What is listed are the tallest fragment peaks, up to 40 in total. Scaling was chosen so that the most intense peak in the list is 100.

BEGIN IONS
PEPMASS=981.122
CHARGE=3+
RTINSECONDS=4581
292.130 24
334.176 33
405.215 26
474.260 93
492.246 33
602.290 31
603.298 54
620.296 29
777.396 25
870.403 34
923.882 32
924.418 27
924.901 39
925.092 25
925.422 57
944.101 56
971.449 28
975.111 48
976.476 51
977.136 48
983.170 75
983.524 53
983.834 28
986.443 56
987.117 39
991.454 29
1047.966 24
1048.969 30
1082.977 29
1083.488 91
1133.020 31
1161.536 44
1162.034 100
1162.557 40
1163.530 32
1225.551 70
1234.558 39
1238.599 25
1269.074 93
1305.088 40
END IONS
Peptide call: IGYASQGVAFVPISGWHGDNMIEPTEK with a calcium ion in place of two protons (+37.947 Da); the site is not settled
Probability correct: 0.40
Observed mass: 2940.344 Da
Interpreted peaks: 474.260 y4; 603.298 y5; 924.901 y16++; 1083.488 y19++; 1133.020 y20++; 1161.536 y21++; 1225.551 y22++; 1269.074 y23++; 924.418 y25+++; 334.176 b3; 405.215 b4; 492.246 b5; 620.296 b6; 1047.966 b20++; 1234.558 b23++; 602.290 b6-H2O; 976.476 b10-H2O; 975.111 precursor-H2O+++; 292.130 internal GYA; 1162.034 y21++ M+1

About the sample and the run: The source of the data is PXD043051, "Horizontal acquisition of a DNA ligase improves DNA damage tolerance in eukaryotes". This sample is of Adineta vaga origin. Recorded for this sample: material: whole animal soluble protein extract. Digestion of the proteins employed trypsin. Analysis was carried out on timsTOF Pro.